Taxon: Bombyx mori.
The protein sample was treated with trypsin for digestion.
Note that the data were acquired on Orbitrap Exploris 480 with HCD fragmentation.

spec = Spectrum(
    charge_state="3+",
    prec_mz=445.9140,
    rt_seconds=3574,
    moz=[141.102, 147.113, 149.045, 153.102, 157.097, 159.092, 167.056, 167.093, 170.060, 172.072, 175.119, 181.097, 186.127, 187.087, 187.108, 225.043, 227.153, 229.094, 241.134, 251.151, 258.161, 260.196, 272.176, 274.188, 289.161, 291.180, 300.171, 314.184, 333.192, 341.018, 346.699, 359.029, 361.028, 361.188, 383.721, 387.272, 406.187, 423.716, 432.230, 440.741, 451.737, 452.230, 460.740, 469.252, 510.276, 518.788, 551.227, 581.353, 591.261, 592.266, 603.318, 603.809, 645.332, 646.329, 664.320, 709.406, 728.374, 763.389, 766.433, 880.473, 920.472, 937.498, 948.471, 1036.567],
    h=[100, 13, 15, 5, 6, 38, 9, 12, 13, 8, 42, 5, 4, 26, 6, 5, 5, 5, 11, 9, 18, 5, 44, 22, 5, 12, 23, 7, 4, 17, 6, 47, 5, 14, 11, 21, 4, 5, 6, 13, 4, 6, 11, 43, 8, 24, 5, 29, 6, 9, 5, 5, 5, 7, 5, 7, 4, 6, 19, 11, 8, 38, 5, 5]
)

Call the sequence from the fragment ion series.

The precursor at m/z 445.9140 with charge 3+ has a neutral mass of 1334.720 Da.

Reading from the C-terminal end, the y series starts at water plus a proton (19.018):
y1 175.119: +156.101 = R
y2 274.188: +99.069 = V
y3 387.272: +113.084 = L/I
y4 581.353: +194.081 = H(+57.02)
y5 709.406: +128.053 = Q
y6 766.433: +57.027 = G
y7 880.473: +114.040 = N
y8 937.498: +57.025 = G
y9 1036.567: +99.069 = V
Delta mass, final y ion to intact peptide (MH+): 299.16 = perhaps L/I + W (order unknown)

What the steps support is [gap 299.16]VGNGQH(cam)LVR; they leave the rest open. Leu and Ile weigh the same, so both are written L.

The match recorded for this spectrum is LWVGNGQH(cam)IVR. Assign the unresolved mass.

The gap of 299.16 is LW, calculated 299.163.
Total: 1334.721 Da calculated, 1334.720 Da from the precursor.

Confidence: strong
Peak assignments: 157.097 internal-VG | 159.092 imm. W | 172.072 internal-GN | 175.119 y1 | 229.094 internal-GNG | 272.176 a2 | 274.188 y2 | 291.180 y4²⁺ | 300.171 b2 | 346.699 y5-NH3²⁺ | 383.721 y6²⁺ | 387.272 y3 | 432.230 y7-NH3²⁺ | 440.741 y7²⁺ | 460.740 y8-NH3²⁺ | 469.252 y8²⁺ | 510.276 y9-NH3²⁺ | 518.788 y9²⁺ | 581.353 y4 | 603.318 y10-NH3²⁺ | 709.406 y5 | 766.433 y6 | 880.473 y7 | 920.472 y8-NH3 | 937.498 y8 | 1036.567 y9